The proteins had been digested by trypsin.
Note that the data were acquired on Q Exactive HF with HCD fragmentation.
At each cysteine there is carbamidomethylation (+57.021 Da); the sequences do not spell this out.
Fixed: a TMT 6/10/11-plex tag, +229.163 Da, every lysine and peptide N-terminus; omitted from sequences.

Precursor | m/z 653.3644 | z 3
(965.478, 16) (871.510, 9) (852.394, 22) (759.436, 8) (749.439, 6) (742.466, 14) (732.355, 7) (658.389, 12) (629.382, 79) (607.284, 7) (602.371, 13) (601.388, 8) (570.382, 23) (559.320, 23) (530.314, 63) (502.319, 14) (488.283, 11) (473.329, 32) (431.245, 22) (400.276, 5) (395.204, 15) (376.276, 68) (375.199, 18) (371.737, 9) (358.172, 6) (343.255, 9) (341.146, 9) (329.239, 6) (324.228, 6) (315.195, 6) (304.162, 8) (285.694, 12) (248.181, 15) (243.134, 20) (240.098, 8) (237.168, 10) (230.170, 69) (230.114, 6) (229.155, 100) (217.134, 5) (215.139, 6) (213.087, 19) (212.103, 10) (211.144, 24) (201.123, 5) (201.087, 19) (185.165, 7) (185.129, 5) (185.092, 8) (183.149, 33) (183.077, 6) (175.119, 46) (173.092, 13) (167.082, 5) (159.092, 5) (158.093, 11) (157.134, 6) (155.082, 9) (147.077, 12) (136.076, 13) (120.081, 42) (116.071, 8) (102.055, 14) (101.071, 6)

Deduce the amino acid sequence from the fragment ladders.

The 3+ precursor at m/z 653.3644 corresponds to a neutral mass of 1957.071 Da.

y ladder, starting at 19.018 for water plus a proton, read from the C-terminus:
y1 175.119: +156.101 = R
y2 304.162: +129.043 = E
y3 375.199: +71.037 = A
y4 488.283: +113.084 = L/I
y5 559.320: +71.037 = A
y6 658.389: +99.069 = V
y7 759.436: +101.047 = T
Gap between the last y ion and the whole peptide (MH+): 1198.64 = residues not identified by this step

We read the b series from the N-terminus, starting from a proton (1.007):
b? 431.245: +430.238 = a gap that could be N + S, after taking off the terminal +229.16
b? 530.314: +99.069 = V
b? 629.382: +99.068 = V
b? 742.466: +113.084 = L/I
b? 871.510: +129.044 = E

Across the two ladders, b 871.510 to the complement of y 759.436: 328.14 = residues not identified by this step

Together the steps give <430.238>VVLE<328.14>TVALAER, with each open stretch written as its mass. L stands for leucine or isoleucine, which have the same mass.

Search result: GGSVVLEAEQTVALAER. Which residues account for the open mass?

- [TMT6plex]-GGS: calculated 430.238, observed 430.238
- AEQ: calculated 328.138, observed 328.14
The whole peptide comes to 1957.068 Da, against 1957.071 measured.

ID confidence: 0.99
Peak assignments: 629.382 -> b(5), 230.170 -> tag ion, 530.314 -> b(4), 175.119 -> y(1), 559.320 -> y(5), 431.245 -> b(3), 375.199 -> y(3), 502.319 -> a(4), 102.055 -> imm E, 742.466 -> b(6), 658.389 -> y(6), 158.093 -> y(1)-NH3, 488.283 -> y(4), 871.510 -> b(7), 304.162 -> y(2), 601.388 -> a(5), 759.436 -> y(7), 101.071 -> imm Q, 358.172 -> y(3)-NH3